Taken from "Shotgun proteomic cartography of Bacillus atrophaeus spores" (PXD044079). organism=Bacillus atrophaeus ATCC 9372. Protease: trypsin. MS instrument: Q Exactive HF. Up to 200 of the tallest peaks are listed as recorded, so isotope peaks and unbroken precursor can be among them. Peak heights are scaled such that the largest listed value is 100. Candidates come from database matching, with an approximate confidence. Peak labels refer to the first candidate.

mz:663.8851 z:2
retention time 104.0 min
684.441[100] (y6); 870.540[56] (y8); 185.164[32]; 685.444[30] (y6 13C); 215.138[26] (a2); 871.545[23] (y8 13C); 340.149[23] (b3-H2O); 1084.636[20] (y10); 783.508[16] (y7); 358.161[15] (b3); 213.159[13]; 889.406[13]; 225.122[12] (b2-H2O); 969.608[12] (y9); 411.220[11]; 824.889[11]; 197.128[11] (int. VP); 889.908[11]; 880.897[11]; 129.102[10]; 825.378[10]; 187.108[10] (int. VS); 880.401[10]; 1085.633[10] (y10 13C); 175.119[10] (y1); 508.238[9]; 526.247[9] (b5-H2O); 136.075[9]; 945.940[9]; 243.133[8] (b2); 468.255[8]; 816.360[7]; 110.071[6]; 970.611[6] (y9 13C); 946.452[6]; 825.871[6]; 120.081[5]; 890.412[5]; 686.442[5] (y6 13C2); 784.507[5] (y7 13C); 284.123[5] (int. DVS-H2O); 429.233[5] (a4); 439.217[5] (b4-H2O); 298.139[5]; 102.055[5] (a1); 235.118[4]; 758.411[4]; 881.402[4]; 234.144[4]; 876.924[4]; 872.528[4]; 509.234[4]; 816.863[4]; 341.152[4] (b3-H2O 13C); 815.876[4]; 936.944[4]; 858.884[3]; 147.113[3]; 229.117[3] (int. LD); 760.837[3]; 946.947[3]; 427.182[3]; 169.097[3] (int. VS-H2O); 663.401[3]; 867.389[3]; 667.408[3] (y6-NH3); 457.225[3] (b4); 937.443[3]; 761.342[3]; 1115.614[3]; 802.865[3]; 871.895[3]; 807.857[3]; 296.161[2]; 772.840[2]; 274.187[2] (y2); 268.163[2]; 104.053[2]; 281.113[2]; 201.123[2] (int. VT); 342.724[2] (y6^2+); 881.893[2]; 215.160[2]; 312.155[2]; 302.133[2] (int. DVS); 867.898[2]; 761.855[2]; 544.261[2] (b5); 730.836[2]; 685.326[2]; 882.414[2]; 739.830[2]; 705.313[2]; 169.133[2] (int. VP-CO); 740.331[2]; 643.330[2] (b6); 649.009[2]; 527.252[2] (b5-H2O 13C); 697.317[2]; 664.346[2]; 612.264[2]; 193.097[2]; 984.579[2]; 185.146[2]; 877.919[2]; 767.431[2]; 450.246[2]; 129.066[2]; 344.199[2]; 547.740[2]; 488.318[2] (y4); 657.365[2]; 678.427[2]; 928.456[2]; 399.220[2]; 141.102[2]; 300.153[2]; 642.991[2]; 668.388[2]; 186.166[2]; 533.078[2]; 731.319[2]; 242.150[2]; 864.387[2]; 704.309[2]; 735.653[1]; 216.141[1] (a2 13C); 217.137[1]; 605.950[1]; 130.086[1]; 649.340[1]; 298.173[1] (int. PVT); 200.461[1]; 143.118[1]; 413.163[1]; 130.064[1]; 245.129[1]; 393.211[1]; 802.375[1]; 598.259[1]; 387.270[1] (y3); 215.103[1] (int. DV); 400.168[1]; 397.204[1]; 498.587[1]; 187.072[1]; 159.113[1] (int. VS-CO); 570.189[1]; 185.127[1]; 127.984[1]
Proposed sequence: ELDVSVPVTIVR (firm)
Formula: C59H103N15O19 | Theoretical neutral mass: 1325.7555 Da | Error: +0.1 ppm | Explained intensity: 54% | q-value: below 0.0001 | Protein's organism: Bacillus atrophaeus | Measured neutral mass: 1325.756 Da | Residues the ladder does not order: E1-L2, P7-V8
Looks chimeric with: LVMLLTNAPSIR (2+, m/z 664.39): 213.159 [b2] | 344.199 [b3] | 657.365 [y6] | 758.411 [y7] | 984.579 [y9]